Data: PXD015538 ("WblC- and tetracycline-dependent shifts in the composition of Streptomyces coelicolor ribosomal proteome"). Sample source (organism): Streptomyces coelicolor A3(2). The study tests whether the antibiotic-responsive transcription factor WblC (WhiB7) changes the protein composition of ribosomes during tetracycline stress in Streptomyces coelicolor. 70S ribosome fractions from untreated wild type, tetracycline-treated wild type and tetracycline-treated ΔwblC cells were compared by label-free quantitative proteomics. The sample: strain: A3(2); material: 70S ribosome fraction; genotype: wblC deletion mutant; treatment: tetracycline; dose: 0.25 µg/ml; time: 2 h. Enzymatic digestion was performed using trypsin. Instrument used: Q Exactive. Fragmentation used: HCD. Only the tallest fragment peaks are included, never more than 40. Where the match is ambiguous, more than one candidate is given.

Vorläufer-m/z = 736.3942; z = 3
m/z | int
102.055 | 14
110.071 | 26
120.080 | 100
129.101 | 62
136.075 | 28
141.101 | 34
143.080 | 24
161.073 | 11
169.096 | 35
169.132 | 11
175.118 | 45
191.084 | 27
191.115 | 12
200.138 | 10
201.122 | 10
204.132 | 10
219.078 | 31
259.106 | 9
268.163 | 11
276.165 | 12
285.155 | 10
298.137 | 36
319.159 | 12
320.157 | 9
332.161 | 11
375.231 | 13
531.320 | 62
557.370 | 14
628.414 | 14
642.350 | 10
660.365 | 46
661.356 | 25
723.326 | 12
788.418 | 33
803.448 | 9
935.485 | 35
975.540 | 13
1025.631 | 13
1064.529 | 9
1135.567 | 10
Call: KLGVYLEATPAEFQEGVVTR
Chance of being right: 99%
PTMs: none
Elemental formula: C100H159N25O31
Monoisotopic mass: 2206.1634 Da
Explained intensity: 61%
Cleavages seen: 11 of 19
Protein: Uncharacterized protein (SCO1123, Q9EX03)
Residues: 18-37
Protein's organism: Streptomyces coelicolor
Precursor neutral mass: 2206.161 Da
Order not shown by the fragments: K1-E7, A8-T9, G16-V17
Annotation:
imm. E	102.055
imm. F	120.080
imm. Y	136.075
b3-18^2+	141.101
internal PA	169.096
y1	175.118
internal VT	201.122
y2	276.165
internal PAE	298.137
internal GVY	320.157
y3	375.231
y5	531.320
y6-18	642.350
y6	660.365
y7	788.418
b7	803.448
y8	935.485
b9	975.540
y9	1064.529
y10	1135.567